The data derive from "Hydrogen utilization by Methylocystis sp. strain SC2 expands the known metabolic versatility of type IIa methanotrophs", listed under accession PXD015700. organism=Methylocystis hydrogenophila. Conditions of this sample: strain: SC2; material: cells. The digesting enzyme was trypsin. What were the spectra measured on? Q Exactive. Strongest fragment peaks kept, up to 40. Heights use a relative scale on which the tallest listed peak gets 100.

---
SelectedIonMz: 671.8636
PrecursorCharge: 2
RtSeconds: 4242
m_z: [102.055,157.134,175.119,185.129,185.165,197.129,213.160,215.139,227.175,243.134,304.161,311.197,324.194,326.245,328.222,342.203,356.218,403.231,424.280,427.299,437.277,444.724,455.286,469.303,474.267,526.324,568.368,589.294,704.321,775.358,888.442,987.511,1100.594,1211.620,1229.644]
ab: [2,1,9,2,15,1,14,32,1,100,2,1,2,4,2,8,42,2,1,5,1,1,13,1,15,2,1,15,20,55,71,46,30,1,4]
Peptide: IEIVLADDAVER (secure)
Modified residues: none
Calculated monoisotopic mass: 1341.7140 Da
Mass error: -1.0 ppm
Intensity explained: 97%
Backbone bonds with an ion: 11 of 11
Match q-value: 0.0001
Protein match: Nitrogen regulatory protein P-II (EHO51_09285, A0A3G8M591)
Position in protein: 61-72
Peak labels: 102.055 E immonium; 157.134 int. LA-CO; 175.119 y(1); 185.129 int. LA; 185.165 int. IV-CO; 213.160 int. IV; 215.139 a(2); 243.134 b(2); 304.161 y(2); 324.194 int. EIV-H2O; 326.245 int. IVL; 328.222 a(3); 342.203 int. EIV; 356.218 b(3); 403.231 y(3); 437.277 b(4)-H2O; 444.724 y(8)^2+; 455.286 b(4); 474.267 y(4); 568.368 b(5); 589.294 y(5); 704.321 y(6); 775.358 y(7); 888.442 y(8); 987.511 y(9); 1100.594 y(10); 1211.620 y(11)-H2O; 1229.644 y(11)